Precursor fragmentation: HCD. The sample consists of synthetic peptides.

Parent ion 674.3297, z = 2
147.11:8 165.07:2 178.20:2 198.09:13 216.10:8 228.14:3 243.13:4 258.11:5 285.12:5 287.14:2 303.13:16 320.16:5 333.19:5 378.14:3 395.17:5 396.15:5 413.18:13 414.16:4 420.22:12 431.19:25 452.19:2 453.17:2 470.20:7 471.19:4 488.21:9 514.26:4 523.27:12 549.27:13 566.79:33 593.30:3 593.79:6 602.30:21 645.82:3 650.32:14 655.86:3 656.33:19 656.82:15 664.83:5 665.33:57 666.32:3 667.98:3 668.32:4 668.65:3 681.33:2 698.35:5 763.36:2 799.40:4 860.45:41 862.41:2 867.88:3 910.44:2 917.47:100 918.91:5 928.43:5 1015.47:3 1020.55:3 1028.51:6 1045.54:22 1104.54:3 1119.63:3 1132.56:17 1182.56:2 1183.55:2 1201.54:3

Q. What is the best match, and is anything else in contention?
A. GSASQGPLTESWK
Conf.: very high, 99%

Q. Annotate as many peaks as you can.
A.
ion	m/z
y1	147.11
b3-H2O	198.09
b3	216.10
b4-H2O	285.12
int. ASQ	287.14
b4	303.13
y2	333.19
b5-H2O	413.18
b5-NH3	414.16
y3	420.22
b5	431.19
b6-H2O	470.20
b6	488.21
y9-H2O++	514.26
y9++	523.27
y4	549.27
y10++	566.79
y11-H2O++	593.30
y11-NH3++	593.79
y11++	602.30
y12++	645.82
y5	650.32
p-H2O++	665.33
b8	698.35
b9	799.40
y7	860.45
y8	917.47
b10	928.43
b11	1015.47
y9-NH3	1028.51
y9	1045.54
y10	1132.56
b12	1201.54

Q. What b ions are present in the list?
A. b3, b4, b5, b6, b8, b9, b10, b11 and b12.